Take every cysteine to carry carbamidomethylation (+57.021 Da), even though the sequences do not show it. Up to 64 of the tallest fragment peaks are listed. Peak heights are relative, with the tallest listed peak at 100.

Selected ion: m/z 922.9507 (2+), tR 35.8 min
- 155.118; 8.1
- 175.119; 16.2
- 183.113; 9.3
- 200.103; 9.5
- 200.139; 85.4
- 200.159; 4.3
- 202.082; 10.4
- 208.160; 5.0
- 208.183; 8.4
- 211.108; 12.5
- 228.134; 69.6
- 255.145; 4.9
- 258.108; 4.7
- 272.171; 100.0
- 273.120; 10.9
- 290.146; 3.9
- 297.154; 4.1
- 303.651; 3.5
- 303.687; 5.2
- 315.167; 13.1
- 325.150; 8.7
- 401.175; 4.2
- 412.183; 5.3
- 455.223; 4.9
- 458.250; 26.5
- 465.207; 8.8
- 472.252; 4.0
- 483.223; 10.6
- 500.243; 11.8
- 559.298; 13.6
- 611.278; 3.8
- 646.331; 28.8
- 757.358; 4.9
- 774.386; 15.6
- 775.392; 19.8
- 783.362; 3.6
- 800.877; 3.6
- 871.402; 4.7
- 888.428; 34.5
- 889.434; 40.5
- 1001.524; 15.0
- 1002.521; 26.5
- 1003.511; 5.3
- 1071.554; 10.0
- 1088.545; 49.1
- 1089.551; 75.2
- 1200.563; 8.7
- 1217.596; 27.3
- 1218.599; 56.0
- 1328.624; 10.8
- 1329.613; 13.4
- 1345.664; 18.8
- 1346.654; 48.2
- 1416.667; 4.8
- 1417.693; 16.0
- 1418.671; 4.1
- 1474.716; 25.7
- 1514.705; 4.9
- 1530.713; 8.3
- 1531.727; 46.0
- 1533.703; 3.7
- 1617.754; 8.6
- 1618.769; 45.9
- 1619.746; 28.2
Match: NLSGGAQQ(+0.98)SLNQSTWPR, 99%
PTMs: deamidation on Q8
Elemental formula: C77H121N25O28
Error: +3.0 ppm
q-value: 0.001
Stretches of unproven order: N1-L2
Peaks accounted for:
175.119  y1
272.171  y2
458.250  y3
559.298  y4
646.331  y5
774.386  y6
888.428  y7
1001.524  y8
1088.545  y9
1217.596  y10
1345.664  y11
1416.667  y12
1530.713  y14
1617.754  y15
228.134  b2
315.167  b3
500.243  b6
757.358  b8
255.145  y2-NH3
871.402  y7-NH3
1200.563  y10-NH3
1328.624  y11-NH3
800.877  y15-NH3²⁺
211.108  b2-NH3
297.154  b3-H2O
412.183  b5-NH3
483.223  b6-NH3
611.278  b7-NH3
200.139  a2
472.252  a6
200.103  int(AQ)
202.082  int(SGG)
258.108  int(QQ(+0.98))
273.120  int(SGGA)

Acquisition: Biological source: Burkholderia sp. H5.7(2011). The sample: strain: SRS-46; genome: SAMN08567954; material: cells; treatment: uranyl nitrate; dose: 1000 µM uranium; time: 1 day; medium: 4 M medium with 0.04% yeast extract. Protease for the digest: trypsin. Acquisition instrument: Q Exactive.